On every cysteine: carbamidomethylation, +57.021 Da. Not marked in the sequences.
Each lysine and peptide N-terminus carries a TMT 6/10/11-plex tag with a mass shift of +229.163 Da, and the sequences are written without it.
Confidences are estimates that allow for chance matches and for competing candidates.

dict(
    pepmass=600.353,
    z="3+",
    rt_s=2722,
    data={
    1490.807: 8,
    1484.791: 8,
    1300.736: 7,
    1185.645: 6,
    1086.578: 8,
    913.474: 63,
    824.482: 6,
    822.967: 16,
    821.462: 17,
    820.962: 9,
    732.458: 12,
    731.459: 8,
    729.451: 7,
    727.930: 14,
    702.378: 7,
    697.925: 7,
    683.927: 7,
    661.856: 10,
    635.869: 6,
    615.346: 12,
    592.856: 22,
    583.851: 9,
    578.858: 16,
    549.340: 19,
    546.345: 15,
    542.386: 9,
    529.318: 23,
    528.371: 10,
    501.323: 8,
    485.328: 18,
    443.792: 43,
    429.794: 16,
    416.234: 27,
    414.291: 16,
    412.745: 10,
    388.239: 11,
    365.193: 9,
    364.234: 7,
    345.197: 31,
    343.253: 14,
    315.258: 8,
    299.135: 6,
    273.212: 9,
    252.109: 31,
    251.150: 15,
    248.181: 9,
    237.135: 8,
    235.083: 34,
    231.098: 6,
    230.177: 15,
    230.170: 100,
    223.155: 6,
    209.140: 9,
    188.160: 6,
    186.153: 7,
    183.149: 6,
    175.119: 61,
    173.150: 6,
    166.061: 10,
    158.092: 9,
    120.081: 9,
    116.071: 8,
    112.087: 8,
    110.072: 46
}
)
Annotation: 230.17 cleaved tag | 913.47 y8 | 175.12 y1 | 443.79 b4++ | 345.20 b1 | 416.23 b2 | 529.32 b3 | 592.86 b7++ | 549.34 b6++ | 727.93 y11++ | 615.35 y5 | 388.24 a2 | 158.09 y1-NH3 | 583.85 b7-H2O++ | 542.39 int ALK | 501.32 a3 | 112.09 R-NH3 immonium | 702.38 y6 | 697.93 b9++ | 299.14 int PNS | 635.87 y9++
Candidate sequences: {"DALKPNSPLTER": 0.99}
PTMs: only the fixed ones | Molecular formula: C73[13C]8H137N19[15N]2O24 | Theoretical neutral mass: 1798.0354 Da | Bonds covered: 8 of 11 | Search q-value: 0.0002

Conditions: The sample under study is from Homo sapiens. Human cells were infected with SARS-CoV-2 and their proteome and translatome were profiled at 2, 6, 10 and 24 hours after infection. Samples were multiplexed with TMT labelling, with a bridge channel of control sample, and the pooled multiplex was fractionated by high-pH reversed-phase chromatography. Recorded for this sample: run type: fraction series; material: cells; fraction: 5. Proteolytic enzyme: trypsin. Instrument used: Q Exactive HF. Fragmentation used: HCD.